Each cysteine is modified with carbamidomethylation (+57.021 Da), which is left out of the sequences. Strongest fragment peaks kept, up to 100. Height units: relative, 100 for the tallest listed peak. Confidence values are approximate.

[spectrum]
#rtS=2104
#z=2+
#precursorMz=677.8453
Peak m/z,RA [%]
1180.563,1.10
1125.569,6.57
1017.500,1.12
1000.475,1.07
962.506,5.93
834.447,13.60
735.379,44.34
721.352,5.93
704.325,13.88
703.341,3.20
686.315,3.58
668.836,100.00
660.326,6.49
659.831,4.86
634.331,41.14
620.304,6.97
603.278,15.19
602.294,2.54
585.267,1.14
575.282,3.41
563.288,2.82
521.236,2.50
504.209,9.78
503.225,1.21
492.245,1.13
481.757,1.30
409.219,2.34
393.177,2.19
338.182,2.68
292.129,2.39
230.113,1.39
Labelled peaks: y2 = 338.182, y3 = 409.219, y5 = 634.331, y6 = 735.379, y7 = 834.447, y8 = 962.506, y8²⁺ = 481.757, y9 = 1125.569, y9²⁺ = 563.288, b2 = 230.113, b3 = 393.177, b4 = 521.236, b5 = 620.304, b6 = 721.352, b9 = 1017.500, b10 = 1180.563, b4-H2O = 503.225, b4-NH3 = 504.209, b5-H2O = 602.294, b5-NH3 = 603.278, b6-H2O = 703.341, b6-NH3 = 704.325, b9-NH3 = 1000.475, p-H2O²⁺ = 668.836, YQ internal = 292.129, TYQV internal = 492.245
Possible sequences:
* QTYQVTPQAYR [0.90]
PTMs: none
Precursor mass error: +6.1 ppm
Cleavages seen: 8 of 10
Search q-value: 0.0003
Measured neutral mass: 1353.676 Da
Residues the ladder does not order: Q1-T2, P7-Q8

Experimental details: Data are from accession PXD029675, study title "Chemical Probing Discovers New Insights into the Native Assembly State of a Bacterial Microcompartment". The biological material was derived from Salmonella enterica subsp. enterica serovar Typhimurium str. LT2. Experimental condition: strain: LT2; treatment: DSSO cross-linker. Proteolytic enzyme: trypsin. Instrument: Orbitrap Fusion Lumos, CID.